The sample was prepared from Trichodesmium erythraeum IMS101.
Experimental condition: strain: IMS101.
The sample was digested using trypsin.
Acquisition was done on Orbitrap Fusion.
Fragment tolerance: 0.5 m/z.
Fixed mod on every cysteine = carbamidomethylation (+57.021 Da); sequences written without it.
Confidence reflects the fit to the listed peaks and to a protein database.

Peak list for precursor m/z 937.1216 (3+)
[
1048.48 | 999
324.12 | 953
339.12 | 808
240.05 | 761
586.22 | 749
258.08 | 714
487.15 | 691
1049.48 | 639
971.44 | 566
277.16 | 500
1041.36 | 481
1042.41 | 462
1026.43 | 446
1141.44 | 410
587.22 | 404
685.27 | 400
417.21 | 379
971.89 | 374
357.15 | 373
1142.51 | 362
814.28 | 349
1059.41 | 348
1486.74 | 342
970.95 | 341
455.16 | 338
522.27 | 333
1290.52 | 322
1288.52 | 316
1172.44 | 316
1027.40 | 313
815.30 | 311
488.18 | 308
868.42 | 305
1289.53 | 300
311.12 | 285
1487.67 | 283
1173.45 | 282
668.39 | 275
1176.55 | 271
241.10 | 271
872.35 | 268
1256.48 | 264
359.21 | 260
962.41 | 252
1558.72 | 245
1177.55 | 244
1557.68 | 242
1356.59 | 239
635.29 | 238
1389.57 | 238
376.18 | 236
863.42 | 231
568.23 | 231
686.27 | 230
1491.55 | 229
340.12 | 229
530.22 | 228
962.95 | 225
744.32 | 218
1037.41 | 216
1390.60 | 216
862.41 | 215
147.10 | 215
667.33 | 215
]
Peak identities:
147.10  y1
324.12  b3
417.21  y5
487.15  b4
488.18  b4 isotope
530.22  y6
568.23  b5-18
586.22  b5
667.33  y7
685.27  b6
686.27  b6 isotope
814.28  b7
868.42  y9
962.41  b18-18^2+
971.44  b18^2+
1026.43  y11
1027.40  y11 isotope
1041.36  b10-18
1059.41  b10
1141.44  y12
1142.51  y12 isotope
1172.44  b11
1173.45  b11 isotope
1288.52  y13
1289.53  y13 isotope
1389.57  y14
1390.60  y14 isotope
Match: DAHYVVESTGLFTTFDSASNHLAAGAK
ID confidence: 99%
Mods: none
Precursor error: +2.7 ppm
Intensity explained: 43%
Cleavages seen: 16 of 26
Protein match: Glyceraldehyde-3-phosphate dehydrogenase (Tery_2881, Q110M1)
Location: 90-116
Species: Trichodesmium erythraeum